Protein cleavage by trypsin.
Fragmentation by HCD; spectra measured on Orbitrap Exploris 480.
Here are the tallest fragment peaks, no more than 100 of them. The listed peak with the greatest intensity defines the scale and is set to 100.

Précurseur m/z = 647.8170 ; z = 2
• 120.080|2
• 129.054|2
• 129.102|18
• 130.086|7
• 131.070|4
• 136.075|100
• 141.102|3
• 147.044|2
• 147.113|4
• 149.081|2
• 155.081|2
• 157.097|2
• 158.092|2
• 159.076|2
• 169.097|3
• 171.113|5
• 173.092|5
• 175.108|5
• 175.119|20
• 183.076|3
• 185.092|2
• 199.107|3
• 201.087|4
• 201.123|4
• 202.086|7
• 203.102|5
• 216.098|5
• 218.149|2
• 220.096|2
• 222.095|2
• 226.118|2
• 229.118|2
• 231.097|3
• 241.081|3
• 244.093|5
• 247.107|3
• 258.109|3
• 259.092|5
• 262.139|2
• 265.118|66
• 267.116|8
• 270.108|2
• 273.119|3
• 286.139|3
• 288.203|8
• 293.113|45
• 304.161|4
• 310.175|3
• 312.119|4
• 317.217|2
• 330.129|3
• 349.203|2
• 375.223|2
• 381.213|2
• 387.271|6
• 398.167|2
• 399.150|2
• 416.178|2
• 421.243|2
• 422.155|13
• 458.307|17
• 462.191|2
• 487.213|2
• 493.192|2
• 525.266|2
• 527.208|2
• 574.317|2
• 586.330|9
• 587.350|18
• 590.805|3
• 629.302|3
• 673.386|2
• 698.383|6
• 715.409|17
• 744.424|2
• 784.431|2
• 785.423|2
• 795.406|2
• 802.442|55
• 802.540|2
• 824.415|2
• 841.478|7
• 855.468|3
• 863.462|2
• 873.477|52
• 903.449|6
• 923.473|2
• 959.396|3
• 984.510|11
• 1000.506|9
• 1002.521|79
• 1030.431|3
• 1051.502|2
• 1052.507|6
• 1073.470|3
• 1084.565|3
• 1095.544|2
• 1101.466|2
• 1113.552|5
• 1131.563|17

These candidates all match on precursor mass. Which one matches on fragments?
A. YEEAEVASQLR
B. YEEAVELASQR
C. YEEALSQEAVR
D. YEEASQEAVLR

D, sequence YEEASQEAVLR. How many b and y ions does each candidate match? 10 for A, 8 for B, 8 for C and 13 for D.

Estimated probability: 0.99
Ions assigned: 136.075 -> imm(Y), 158.092 -> y1-NH3+, 159.076 -> int(AS), 171.113 -> int(AV), 173.092 -> int(EA-CO), 175.119 -> y1+, 183.076 -> int(EA-H2O), 201.087 -> int(EA), 216.098 -> int(SQ), 231.097 -> int(EE-CO), 241.081 -> int(EE-H2O), 258.109 -> int(QE), 259.092 -> int(EE), 265.118 -> a2+, 288.203 -> y2+, 293.113 -> b2+, 312.119 -> int(EEA-H2O), 330.129 -> int(EEA), 349.203 -> y6-H2O++, 387.271 -> y3+, 416.178 -> int(EASQ), 422.155 -> b3+, 458.307 -> y4+, 493.192 -> b4+, 587.350 -> y5+, 698.383 -> y6-NH3+, 715.409 -> y6+, 784.431 -> y7-H2O+, 802.442 -> y7+, 855.468 -> y8-H2O+, 873.477 -> y8+, 984.510 -> y9-H2O+, 1002.521 -> y9+, 1113.552 -> y10-H2O+, 1131.563 -> y10+